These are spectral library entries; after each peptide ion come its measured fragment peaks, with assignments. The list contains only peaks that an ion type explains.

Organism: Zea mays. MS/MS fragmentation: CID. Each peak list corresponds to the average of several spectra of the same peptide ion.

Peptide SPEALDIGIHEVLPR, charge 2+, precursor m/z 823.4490
272.168=17 y2
314.129=21 b3
385.166=39 b4
385.249=12 y3
470.255=11 a5
484.316=14 y4
498.248=22 b5
526.243=13 internal PEALD
613.273=65 b6
613.357=24 y5
631.357=11 y11^2
666.876=21 y12^2
698.360=14 a7
726.354=33 b7
731.398=18 y13^2
750.417=58 y6
779.923=20 y14^2
780.425=22 y14^2+i
783.378=21 b8
814.432=19 p-H2O^2
814.937=23 p-H2O^2+i
863.497=18 y7
896.462=16 b9
920.519=100 y8
1033.523=9 b10
1033.603=32 y9
1148.627=40 y10
1261.626=8 b12
Probability correct: 99%